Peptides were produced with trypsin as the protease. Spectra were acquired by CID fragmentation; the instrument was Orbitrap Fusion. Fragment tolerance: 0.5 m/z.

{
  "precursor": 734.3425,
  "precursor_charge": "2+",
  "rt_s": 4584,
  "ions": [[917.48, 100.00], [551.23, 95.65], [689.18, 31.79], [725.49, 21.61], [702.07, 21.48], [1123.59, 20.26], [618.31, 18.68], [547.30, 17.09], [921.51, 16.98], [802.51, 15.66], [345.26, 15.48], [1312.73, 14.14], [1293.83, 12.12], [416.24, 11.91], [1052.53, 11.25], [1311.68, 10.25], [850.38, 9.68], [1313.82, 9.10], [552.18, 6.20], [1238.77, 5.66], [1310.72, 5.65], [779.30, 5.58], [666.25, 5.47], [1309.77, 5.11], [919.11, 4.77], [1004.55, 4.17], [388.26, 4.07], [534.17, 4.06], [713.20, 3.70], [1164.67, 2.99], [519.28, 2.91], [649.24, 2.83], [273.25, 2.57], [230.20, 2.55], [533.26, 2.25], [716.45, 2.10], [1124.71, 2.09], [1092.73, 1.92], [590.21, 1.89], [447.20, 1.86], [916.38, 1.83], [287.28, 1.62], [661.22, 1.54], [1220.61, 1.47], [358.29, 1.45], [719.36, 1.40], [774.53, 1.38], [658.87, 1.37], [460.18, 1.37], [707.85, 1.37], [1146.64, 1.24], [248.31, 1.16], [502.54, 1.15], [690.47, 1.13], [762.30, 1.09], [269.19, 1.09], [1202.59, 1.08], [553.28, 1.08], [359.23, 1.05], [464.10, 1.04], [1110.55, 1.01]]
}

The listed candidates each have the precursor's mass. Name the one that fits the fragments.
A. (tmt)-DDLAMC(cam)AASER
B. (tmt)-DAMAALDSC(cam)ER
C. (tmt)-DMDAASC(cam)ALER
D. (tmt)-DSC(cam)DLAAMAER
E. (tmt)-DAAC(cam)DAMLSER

B

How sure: very high
Identified fragments: 345.26 = b1; 388.26 = a2; 416.24 = b2; 519.28 = a3; 533.26 = y4-H2O; 534.17 = y4-NH3; 547.30 = b3; 551.23 = y4; 552.18 = y4 isotope; 618.31 = b4; 649.24 = y5-NH3; 666.25 = y5; 689.18 = b5; 725.49 = prec-H2O++; 779.30 = y6; 802.51 = b6; 850.38 = y7; 917.48 = b7; 921.51 = y8; 1004.55 = b8; 1052.53 = y9; 1123.59 = y10; 1124.71 = y10 isotope; 1164.67 = b9